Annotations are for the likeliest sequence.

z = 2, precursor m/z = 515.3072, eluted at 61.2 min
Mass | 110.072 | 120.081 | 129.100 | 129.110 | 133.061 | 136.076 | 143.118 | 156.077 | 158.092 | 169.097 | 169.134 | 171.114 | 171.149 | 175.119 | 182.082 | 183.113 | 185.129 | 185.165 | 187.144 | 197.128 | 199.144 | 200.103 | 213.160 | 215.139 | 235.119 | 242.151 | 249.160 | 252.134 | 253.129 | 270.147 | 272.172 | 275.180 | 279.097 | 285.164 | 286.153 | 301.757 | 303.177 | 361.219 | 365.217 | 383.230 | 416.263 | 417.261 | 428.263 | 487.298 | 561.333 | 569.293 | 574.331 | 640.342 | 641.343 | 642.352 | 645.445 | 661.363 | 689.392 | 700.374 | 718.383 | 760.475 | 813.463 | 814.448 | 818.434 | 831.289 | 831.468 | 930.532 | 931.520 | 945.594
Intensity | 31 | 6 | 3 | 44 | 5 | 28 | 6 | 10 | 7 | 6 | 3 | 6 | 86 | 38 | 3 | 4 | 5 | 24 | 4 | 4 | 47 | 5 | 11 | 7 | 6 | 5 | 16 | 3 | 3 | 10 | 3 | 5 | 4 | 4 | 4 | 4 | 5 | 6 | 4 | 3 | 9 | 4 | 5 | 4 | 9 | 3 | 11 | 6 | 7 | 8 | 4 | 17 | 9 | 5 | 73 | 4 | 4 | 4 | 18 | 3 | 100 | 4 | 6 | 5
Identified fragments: [(175.119, "y1+"), (303.177, "y2+"), (416.263, "y3+"), (487.298, "y4+"), (574.331, "y5+"), (661.363, "y6+"), (718.383, "y7+"), (831.468, "y8+"), (930.532, "y9+"), (199.144, "b2+"), (158.092, "y1-NH3+"), (286.153, "y2-NH3+"), (700.374, "y7-H2O+"), (813.463, "y8-H2O+"), (814.448, "y8-NH3+"), (171.149, "a2+"), (143.118, "int. LG-CO"), (171.114, "int. LG"), (185.129, "int. AL"), (185.165, "int. VL-CO"), (213.160, "int. VL"), (242.151, "int. LQ")]
Candidates, best first:
  VVLGSSALQR (confident, 99%)
Modifications: none
Theoretical neutral mass: 1028.5978 Da
Explained intensity: 59%
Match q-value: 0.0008
Source protein: NADH-ubiquinone oxidoreductase 75 kDa subunit, mitochondrial (NDUFS1, P28331)
Position in protein: 474-483
Species: Homo sapiens
Cleavage: one end was not made by the enzyme

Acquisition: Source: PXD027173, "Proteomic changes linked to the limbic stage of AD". The biological source of the sample is Homo sapiens. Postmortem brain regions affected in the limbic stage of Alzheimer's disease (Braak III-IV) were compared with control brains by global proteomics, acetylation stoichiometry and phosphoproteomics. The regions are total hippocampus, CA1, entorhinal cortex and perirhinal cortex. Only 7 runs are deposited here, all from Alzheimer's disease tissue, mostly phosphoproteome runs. Experimental condition: material: brain tissue, entorhinal cortex; clinical group: Alzheimer's disease (Braak stage III-IV); extract: NAS-d3 chemical acetylation, unenriched peptides (global proteome and acetylome). Protease used: trypsin. For these measurements the instrument was Q Exactive HF and fragmentation was done by HCD.